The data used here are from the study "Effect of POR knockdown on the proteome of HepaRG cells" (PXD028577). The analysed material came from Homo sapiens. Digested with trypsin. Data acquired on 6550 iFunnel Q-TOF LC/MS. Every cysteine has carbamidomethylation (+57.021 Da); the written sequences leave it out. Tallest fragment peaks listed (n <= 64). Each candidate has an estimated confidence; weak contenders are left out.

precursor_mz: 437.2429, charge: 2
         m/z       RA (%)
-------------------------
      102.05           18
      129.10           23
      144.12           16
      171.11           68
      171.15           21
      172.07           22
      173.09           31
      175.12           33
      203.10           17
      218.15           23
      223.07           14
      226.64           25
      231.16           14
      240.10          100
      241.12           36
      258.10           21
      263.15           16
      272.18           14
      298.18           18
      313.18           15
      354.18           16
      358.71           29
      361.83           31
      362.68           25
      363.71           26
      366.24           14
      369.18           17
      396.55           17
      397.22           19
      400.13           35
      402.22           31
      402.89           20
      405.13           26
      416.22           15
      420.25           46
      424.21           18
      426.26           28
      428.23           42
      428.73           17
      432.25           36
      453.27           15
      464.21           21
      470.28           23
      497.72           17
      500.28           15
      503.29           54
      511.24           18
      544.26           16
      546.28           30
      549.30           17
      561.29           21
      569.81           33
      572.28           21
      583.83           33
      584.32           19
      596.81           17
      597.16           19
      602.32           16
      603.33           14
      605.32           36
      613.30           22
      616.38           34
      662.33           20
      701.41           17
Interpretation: EQIAGLSR
Est. probability: 80%
Competing matches: EQALAVSR [15%]
Different peptides fit this precursor.
Annotation under the best match: a1 102.05, y1 175.12, b2-H2O 240.10, b2 258.10, y7-H2O++ 363.71, b4-H2O 424.21, p-H2O++ 428.23, p-NH3++ 428.73, y4 432.25, y5 503.29, y6 616.38